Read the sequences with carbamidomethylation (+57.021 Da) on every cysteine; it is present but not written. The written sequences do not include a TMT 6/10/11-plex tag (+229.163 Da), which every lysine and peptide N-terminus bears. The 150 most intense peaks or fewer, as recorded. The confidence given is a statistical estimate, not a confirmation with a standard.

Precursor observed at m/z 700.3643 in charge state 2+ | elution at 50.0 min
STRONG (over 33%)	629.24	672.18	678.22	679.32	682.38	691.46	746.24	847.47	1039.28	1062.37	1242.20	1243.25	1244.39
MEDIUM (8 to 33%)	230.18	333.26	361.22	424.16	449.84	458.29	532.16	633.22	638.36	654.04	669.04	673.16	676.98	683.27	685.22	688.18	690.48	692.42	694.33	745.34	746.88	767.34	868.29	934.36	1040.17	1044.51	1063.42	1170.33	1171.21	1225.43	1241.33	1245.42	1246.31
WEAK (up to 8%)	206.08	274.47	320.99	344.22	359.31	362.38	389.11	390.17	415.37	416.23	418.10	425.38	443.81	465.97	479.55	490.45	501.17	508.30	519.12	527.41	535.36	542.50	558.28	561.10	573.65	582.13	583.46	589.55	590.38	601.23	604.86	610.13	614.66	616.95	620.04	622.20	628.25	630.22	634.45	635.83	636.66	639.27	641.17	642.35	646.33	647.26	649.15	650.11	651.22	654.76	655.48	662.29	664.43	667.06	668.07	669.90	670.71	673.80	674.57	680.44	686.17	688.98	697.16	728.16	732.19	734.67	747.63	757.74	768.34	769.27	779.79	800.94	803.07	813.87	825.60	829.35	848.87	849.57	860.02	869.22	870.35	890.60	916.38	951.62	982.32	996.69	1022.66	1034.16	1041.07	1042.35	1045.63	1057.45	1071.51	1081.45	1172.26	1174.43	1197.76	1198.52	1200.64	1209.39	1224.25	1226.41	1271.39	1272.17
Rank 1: MGNTLTSQYR
Confidence: 0.99
Formula: C56[13C]4H99N16[15N]O19S
Calculated monoisotopic mass: 1398.7128 Da
Precursor mass error: +0.9 ppm
Matched intensity: 26%
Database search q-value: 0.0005
Source protein: Embigin (Emb, P21995)
Residues: 122-131
Organism: Mus musculus
Order not fixed by the main ion series: T6-S7
Ion assignments:
- 320.99: y2-NH3
- 361.22: b1
- 362.38: b1 isotope
- 390.17: a2
- 418.10: b2
- 532.16: b3
- 633.22: b4
- 654.04: y5
- 691.46: prec-H2O^2+
- 746.24: b5
- 767.34: y6
- 768.34: y6 isotope
- 829.35: b6-H2O
- 868.29: y7
- 869.22: y7 isotope
- 916.38: b7-H2O
- 934.36: b7
- 982.32: y8
- 1039.28: y9
- 1040.17: y9 isotope
- 1062.37: b8
- 1063.42: b8 isotope
- 1225.43: b9
- 1226.41: b9 isotope

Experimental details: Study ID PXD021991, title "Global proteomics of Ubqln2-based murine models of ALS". The study covers Homo sapiens and Mus musculus. Sample conditions: material: hippocampus; tmt channels: Ubqln2 knockout and wild type littermates mixed; method: TMT10-plex SPS-MS3, Orbitrap Fusion; fraction: 8. Proteins were subjected to digestion with trypsin. The fragments were produced by CID. Expect fragment mass errors of up to 0.5 m/z.